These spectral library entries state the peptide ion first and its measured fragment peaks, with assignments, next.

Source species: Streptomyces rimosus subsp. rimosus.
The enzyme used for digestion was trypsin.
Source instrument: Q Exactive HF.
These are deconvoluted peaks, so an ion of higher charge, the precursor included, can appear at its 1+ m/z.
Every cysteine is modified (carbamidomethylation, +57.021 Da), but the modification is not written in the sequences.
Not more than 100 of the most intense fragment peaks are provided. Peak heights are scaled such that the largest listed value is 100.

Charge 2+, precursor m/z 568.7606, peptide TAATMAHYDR
(84.045, 2);
(84.082, 3);
(86.097, 2);
(101.072, 5);
(102.055, 1);
(104.054, 5) <immonium M>;
(110.072, 17) <immonium H>;
(112.088, 3) <immonium R-17>;
(113.071, 1);
(115.087, 3) <internal-AA-28>;
(120.081, 1);
(127.086, 1);
(129.103, 4);
(130.086, 1);
(136.077, 2) <immonium Y>;
(143.081, 1) <internal-AA>;
(145.098, 33) <a2>;
(147.113, 3);
(155.081, 2) <b2-18>;
(156.077, 4);
(157.097, 4);
(158.093, 2) <y1-17>;
(166.062, 2);
(169.098, 3);
(169.134, 8);
(173.093, 38) <b2>;
(175.120, 29) <y1>;
(185.091, 1);
(191.081, 2);
(197.129, 4);
(199.108, 2);
(203.084, 1) <internal-MA>;
(205.101, 3) <internal-TM-28>;
(209.103, 2) <internal-AH>;
(214.054, 2);
(226.119, 2) <b3-18>;
(233.096, 2) <internal-TM>;
(244.130, 8) <b3>;
(249.091, 2);
(252.147, 2);
(273.133, 2);
(284.103, 3);
(286.124, 2) <internal-ATM-18>;
(290.146, 2) <y2>;
(295.153, 3);
(301.130, 16) <internal-HY>;
(303.179, 3);
(304.132, 1) <internal-ATM>;
(327.168, 4) <b4-18>;
(327.248, 1);
(329.192, 1);
(340.143, 1) <internal-MAH>;
(341.192, 1);
(345.179, 3) <b4>;
(395.209, 2);
(400.226, 2);
(423.200, 2);
(429.267, 1);
(452.191, 2);
(453.210, 7) <y3>;
(469.227, 6);
(509.287, 1);
(515.258, 7);
(525.290, 4);
(528.287, 1);
(551.312, 2);
(552.293, 5);
(573.239, 1) <y4-17>;
(590.270, 19) <y4>;
(644.277, 1) <y5-17>;
(657.332, 2);
(661.307, 27) <y5>;
(758.381, 3);
(781.466, 2);
(792.346, 23) <y6>;
(800.394, 4);
(838.496, 2);
(841.412, 1);
(875.382, 2) <y7-18>;
(889.421, 5);
(893.396, 24) <y7>;
(939.539, 8);
(946.419, 4) <y8-18>;
(947.403, 1) <y8-17>;
(964.433, 26) <y8>;
(1035.465, 4) <y9>;
(1091.621, 2);
(1136.627, 100)
Confidence in the match: very high, 99%

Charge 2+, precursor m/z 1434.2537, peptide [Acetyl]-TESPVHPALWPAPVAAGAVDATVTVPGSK
(234.145, 3) <y2>;
(242.114, 3) <internal-PGS>;
(268.166, 3) <internal-APV>;
(282.109, 3);
(295.140, 3);
(313.152, 5);
(360.141, 4) <b3>;
(370.209, 6) <y4-18>;
(388.220, 90) <y4>;
(420.210, 4);
(457.192, 4) <b4>;
(467.260, 5) <internal-PVAAGA>;
(487.289, 8) <y5>;
(494.235, 6);
(526.261, 3);
(556.263, 6) <b5>;
(565.269, 4);
(588.337, 11) <y6>;
(635.354, 4);
(665.326, 14) <a6>;
(681.358, 4);
(687.407, 4) <y7>;
(693.320, 37) <b6>;
(719.359, 5);
(734.421, 4);
(752.388, 3);
(788.449, 3) <y8>;
(849.449, 5);
(856.416, 10);
(857.395, 5);
(859.490, 8) <y9>;
(861.411, 10) <b8>;
(920.488, 5);
(946.502, 4) <a9>;
(971.446, 4);
(974.498, 42) <b9>;
(1003.519, 3);
(1021.531, 5);
(1035.535, 7);
(1042.486, 5);
(1051.481, 5);
(1102.599, 4);
(1132.579, 12) <a10>;
(1140.533, 4);
(1143.531, 4);
(1150.547, 8);
(1160.575, 56) <b10>;
(1183.616, 5) <y13-18>;
(1201.654, 4) <y13>;
(1203.635, 5);
(1214.566, 7);
(1254.665, 4);
(1279.583, 3);
(1279.601, 4);
(1302.699, 3);
(1306.616, 6);
(1328.665, 41) <b12>;
(1343.620, 7);
(1408.631, 9);
(1456.692, 4);
(1521.721, 6);
(1524.787, 22) <b14>;
(1539.835, 9) <y17>;
(1557.751, 6);
(1595.826, 14) <b15>;
(1620.780, 7);
(1628.775, 4);
(1639.840, 8);
(1665.852, 6);
(1666.860, 14) <b16>;
(1691.825, 10);
(1707.932, 29) <y19>;
(1710.880, 11);
(1723.874, 13) <b17>;
(1794.917, 19) <b18>;
(1836.866, 8);
(1854.874, 47);
(1893.998, 24) <b19>;
(1895.978, 3);
(1925.009, 3);
(1985.935, 4);
(2009.034, 7) <b20>;
(2010.011, 7);
(2012.038, 7);
(2086.971, 4);
(2175.172, 30) <y23>;
(2181.096, 4) <b22>;
(2201.019, 6);
(2280.175, 6) <b23>;
(2374.183, 6);
(2381.218, 9) <b24>;
(2452.266, 4);
(2452.346, 3);
(2462.250, 4) <b25-18>;
(2480.268, 28) <b25>;
(2594.235, 3);
(2611.187, 5);
(2785.342, 4);
(2849.451, 8);
(2867.479, 100)
Confidence in the match: very high, 99%

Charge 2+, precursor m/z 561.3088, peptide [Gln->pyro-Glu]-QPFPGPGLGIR
(84.045, 11) <a1>;
(84.082, 8);
(86.097, 91) <immonium L/I>;
(87.056, 3);
(88.040, 2);
(101.072, 9) <immonium Q>;
(102.056, 13);
(104.054, 9);
(106.045, 3);
(110.072, 37);
(112.087, 4) <immonium R-17>;
(115.087, 4);
(120.081, 100) <immonium F>;
(127.088, 8) <internal-PG-28>;
(129.066, 3);
(129.103, 12);
(130.065, 3);
(130.087, 2);
(136.076, 18);
(141.103, 6);
(143.118, 10) <internal-GL-28>;
(147.114, 7);
(155.082, 20) <internal-PG>;
(157.134, 4);
(158.093, 5) <y1-17>;
(159.077, 3);
(159.092, 6);
(159.113, 6);
(169.097, 8);
(169.134, 4);
(171.113, 6) <internal-GL>;
(173.093, 2);
(173.129, 3);
(175.120, 32) <y1>;
(181.098, 8) <a2>;
(183.150, 6);
(185.092, 3);
(185.129, 5);
(185.165, 5);
(186.087, 2);
(187.072, 3);
(187.108, 5);
(187.144, 3);
(191.084, 6) <b2-18>;
(197.129, 4);
(199.109, 3);
(199.180, 4);
(201.087, 2);
(201.124, 6);
(203.103, 2);
(204.135, 5);
(209.092, 10) <b2>;
(211.145, 3);
(212.104, 4) <internal-GPG>;
(213.088, 2);
(215.139, 4);
(217.135, 5) <internal-PF-28>;
(226.119, 3);
(227.102, 2);
(228.136, 2) <internal-GLG>;
(229.118, 3);
(230.078, 2);
(231.097, 2);
(233.165, 2);
(240.135, 2);
(241.155, 3);
(242.155, 5);
(245.130, 4) <internal-PF>;
(268.167, 5) <internal-PGL>;
(297.192, 3);
(302.150, 6) <internal-FPG>;
(309.156, 4) <internal-PGPG>;
(315.168, 5);
(325.119, 3);
(325.188, 5) <internal-GPGL>;
(326.171, 6);
(327.174, 7);
(332.193, 4);
(345.226, 12) <y3>;
(347.206, 3);
(356.164, 2) <b3>;
(366.179, 3);
(394.248, 2);
(437.217, 2);
(453.213, 2) <b4>;
(457.267, 3) <y9^2+>;
(458.311, 3) <y4>;
(515.332, 10) <y5>;
(531.303, 2);
(538.261, 2);
(544.260, 3);
(612.385, 75) <y6>;
(633.338, 5);
(655.356, 5);
(669.406, 55) <y7>;
(766.460, 84) <y8>;
(798.467, 6);
(913.527, 3) <y9>;
(975.506, 3);
(1120.597, 64)
Confidence in the match: very high, 99%

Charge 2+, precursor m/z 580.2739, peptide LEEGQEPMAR
(84.045, 7) <immonium E-18>;
(84.082, 16);
(86.097, 100) <immonium L/I>;
(87.056, 12);
(101.072, 6) <immonium Q>;
(102.056, 16) <immonium E>;
(106.045, 2);
(110.072, 22);
(112.087, 4) <immonium R-17>;
(113.071, 2);
(115.087, 3);
(129.066, 3);
(129.103, 37);
(130.086, 3);
(136.076, 7);
(147.113, 6);
(157.061, 3);
(158.093, 7) <y1-17>;
(159.076, 5);
(169.061, 4);
(169.134, 4);
(173.129, 8);
(174.088, 3);
(175.120, 42) <y1>;
(186.088, 14) <internal-GQ>;
(191.088, 8);
(197.128, 5);
(201.123, 6);
(209.139, 3);
(213.087, 2);
(215.140, 82) <a2>;
(216.139, 7);
(231.098, 4);
(237.134, 3);
(237.629, 3);
(239.151, 3);
(240.134, 4);
(241.082, 9);
(243.134, 54) <b2>;
(246.157, 8) <y2>;
(249.160, 4);
(269.124, 5);
(273.119, 7);
(288.202, 5);
(297.120, 14) <internal-EGQ-18>;
(298.104, 5);
(299.136, 4);
(304.163, 7);
(314.152, 2);
(315.130, 7) <internal-EGQ>;
(344.154, 3);
(352.164, 2);
(359.240, 5);
(370.172, 3);
(372.176, 4) <b3>;
(377.193, 2) <y3>;
(398.168, 3);
(425.183, 2);
(426.162, 3);
(429.205, 3);
(457.223, 9) <y4-17>;
(459.216, 5) <y8^2+>;
(460.274, 6);
(474.251, 96) <y4>;
(486.340, 4);
(487.346, 7);
(488.286, 3);
(559.319, 4);
(570.812, 3);
(571.305, 2);
(585.283, 6) <y5-18>;
(589.276, 3);
(590.282, 4);
(591.275, 5);
(603.294, 27) <y5>;
(673.365, 10);
(698.418, 10);
(699.424, 52);
(701.321, 9);
(731.352, 11) <y6>;
(744.402, 24);
(771.348, 3) <y7-17>;
(788.374, 68) <y7>;
(815.437, 25);
(827.461, 2);
(828.462, 6);
(829.475, 9);
(860.417, 6);
(886.479, 7);
(887.460, 3);
(899.399, 15) <y8-18>;
(905.406, 3);
(915.502, 20);
(917.417, 94) <y8>;
(957.560, 3);
(959.488, 3);
(1028.449, 7) <y9-18>;
(1046.455, 20) <y9>;
(1142.567, 4);
(1160.587, 64)
Confidence in the match: very high, 99%